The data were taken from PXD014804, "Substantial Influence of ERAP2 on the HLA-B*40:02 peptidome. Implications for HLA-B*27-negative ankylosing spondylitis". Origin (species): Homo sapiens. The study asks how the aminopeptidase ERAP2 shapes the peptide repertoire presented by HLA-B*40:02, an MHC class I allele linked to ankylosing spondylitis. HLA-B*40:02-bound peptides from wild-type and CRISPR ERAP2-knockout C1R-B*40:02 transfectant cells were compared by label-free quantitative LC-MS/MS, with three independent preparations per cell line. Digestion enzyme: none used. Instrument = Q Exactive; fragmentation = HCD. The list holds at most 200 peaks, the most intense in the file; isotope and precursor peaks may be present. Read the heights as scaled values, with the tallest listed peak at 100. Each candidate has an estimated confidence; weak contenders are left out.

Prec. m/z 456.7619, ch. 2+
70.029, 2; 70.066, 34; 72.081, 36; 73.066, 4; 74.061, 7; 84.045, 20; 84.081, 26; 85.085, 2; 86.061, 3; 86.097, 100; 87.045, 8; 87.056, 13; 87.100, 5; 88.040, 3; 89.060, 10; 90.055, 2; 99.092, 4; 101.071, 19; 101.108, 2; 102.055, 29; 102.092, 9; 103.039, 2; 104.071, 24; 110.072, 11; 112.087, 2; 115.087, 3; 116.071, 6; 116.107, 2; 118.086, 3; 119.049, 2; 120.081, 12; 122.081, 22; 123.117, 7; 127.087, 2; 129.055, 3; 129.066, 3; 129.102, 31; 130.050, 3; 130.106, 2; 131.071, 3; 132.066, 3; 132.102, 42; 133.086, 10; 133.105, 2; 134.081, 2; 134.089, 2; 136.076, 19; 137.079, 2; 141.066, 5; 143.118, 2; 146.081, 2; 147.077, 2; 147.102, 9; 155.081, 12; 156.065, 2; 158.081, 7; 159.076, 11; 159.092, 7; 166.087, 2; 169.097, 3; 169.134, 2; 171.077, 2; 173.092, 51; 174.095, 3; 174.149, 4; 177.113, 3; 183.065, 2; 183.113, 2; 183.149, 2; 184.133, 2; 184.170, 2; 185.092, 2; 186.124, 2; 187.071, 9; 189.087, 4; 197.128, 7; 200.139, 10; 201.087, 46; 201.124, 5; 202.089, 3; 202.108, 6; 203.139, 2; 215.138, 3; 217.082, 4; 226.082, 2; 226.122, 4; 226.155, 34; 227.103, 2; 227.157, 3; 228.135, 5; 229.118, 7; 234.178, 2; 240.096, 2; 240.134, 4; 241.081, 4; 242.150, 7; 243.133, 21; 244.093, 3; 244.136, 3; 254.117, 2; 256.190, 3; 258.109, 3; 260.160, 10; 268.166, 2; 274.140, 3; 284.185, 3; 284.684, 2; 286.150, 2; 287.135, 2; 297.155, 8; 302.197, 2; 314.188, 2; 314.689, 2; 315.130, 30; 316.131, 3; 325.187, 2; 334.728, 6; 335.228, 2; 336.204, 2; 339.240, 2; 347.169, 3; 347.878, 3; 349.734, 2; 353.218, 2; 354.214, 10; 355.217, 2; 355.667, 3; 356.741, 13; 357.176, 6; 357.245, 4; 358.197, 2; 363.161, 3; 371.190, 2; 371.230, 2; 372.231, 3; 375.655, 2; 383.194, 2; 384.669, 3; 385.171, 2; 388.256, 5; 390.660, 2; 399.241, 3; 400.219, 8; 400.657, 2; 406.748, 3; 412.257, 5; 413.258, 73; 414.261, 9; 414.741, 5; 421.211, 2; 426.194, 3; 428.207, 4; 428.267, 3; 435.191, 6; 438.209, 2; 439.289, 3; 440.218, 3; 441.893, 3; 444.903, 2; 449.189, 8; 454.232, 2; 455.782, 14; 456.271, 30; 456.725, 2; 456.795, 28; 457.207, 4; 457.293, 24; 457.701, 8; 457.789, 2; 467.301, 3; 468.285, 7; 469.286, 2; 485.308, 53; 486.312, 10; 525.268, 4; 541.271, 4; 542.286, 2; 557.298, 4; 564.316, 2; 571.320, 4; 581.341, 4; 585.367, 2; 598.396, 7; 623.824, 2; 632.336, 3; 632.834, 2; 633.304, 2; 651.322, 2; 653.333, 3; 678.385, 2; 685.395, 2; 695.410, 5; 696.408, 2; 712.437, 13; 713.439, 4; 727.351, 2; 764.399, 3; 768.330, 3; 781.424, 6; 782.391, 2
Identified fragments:
y1: 132.102
y2: 260.160
y3: 388.256
y4: 485.308
y5: 598.396
y6: 712.437
b2: 201.087
b3: 315.130
b5: 525.268
b7: 781.424
y2-H2O: 242.150
y2-NH3: 243.133
y3-NH3: 371.230
y4-H2O: 467.301
y4-NH3: 468.285
y6-NH3: 695.410
b7-NH3: 764.399
a2: 173.092
a3: 287.135
int(NLP): 325.187
int(LPK): 339.240
int(PKQ): 354.214
int(ENL): 357.176
int(ENLP): 454.232
immonium P: 70.066
immonium E-H2O: 84.045
immonium K-NH3: 84.081
immonium L/I: 86.097
immonium N: 87.056
immonium Q: 101.071
immonium K: 101.108
immonium E: 102.055
immonium K-NH3 iso1: 85.085
immonium L/I iso1: 87.100
y1 iso1: 133.105
a2 iso1: 174.095
b2 iso1: 202.089
y2-NH3 iso1: 244.136
b3 iso1: 316.131
int(PKQ) iso1: 355.217
y4-NH3 iso1: 469.286
y4 iso1: 486.312
y6-NH3 iso1: 696.408
y6 iso1: 713.439
Leading candidate: AENLPKQL, very high, 99%
Modifications: none
Molecular formula: C40H69N11O13
Calculated mass: 911.5076 Da
Precursor error: +1.8 ppm
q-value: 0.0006
Source protein: Zinc finger RNA-binding protein (ZFR, Q96KR1)
Protein positions: 825-832
Species: Homo sapiens
Neutral mass: 911.509 Da